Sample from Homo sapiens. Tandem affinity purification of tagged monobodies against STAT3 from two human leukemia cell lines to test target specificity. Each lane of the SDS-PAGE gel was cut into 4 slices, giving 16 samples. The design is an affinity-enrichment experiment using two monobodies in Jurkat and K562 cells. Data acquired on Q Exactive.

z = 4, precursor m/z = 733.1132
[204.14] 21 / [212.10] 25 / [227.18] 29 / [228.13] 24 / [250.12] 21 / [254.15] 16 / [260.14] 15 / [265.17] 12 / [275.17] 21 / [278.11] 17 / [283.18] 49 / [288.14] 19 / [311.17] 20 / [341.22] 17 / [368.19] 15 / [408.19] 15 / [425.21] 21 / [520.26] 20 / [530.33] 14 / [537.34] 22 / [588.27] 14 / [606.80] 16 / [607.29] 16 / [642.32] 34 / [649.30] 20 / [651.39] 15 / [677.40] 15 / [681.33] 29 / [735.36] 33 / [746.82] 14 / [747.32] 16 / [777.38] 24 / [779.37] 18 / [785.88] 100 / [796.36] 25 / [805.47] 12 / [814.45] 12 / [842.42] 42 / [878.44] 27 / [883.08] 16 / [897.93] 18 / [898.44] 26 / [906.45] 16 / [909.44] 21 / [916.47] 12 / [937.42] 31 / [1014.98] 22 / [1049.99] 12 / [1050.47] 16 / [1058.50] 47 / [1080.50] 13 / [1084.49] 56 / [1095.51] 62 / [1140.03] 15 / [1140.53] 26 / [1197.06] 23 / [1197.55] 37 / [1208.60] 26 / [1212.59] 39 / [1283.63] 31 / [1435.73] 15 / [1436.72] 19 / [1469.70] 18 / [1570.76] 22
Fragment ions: 204.14 (y2 +GK); 275.17 (y3 +A); 520.26 (y5 +NM); 649.30 (y6 +E); 937.42 (y8 +C(+57.02)K); 1084.49 (y9 +F); 1212.59 (y10 +K); 606.80 (y10^2); 1283.63 (y11 +A); 642.32 (y11^2); 1469.70 (y12 +W); 735.36 (y12^2); 1570.76 (y13 +T); 785.88 (y13^2); 842.42 (y14^2 +I); 906.45 (y15^2 +Q); 1014.98 (y17^2 +GC(+57.02)); 1058.50 (y18^2 +S); 1140.03 (y19^2 +Y); 1197.06 (y20^2 +N); 227.18 (b2 +LL); 537.34 (b6); 651.39 (b7 +N); 814.45 (b8 +Y); 909.44 (b24^3); 897.93 (y15-NH3^2); 1049.99 (y18-NH3^2); 212.10 (internal GPG); 250.12 (internal NY-CO); 254.15 (internal PGV); 260.14 (internal TW-CO); 278.11 (internal NY); 288.14 (internal TW); 311.17 (internal GPGV); 368.19 (internal PGVN); 607.29 (y10^2+i); 898.44 (y15-NH3^2+i); 1050.47 (y18-NH3^2+i); 1140.53 (y19^2+i); 1197.55 (y20^2+i)
Putative IDs: {"LLGPGVNYSGC(+57.02)QITWAKFC(+57.02)KENMAGK": "very high"}
Elemental formula: C129H201N35O37S3; Precursor error: +5.2 ppm; Source protein: Signal transducer and activator of transcription 3 (STAT3, P40763); Neutral mass: 2928.424 Da; Residues the ladder does not order: G3-V6, G10-C11, C19-K20, N22-M23, G25-K26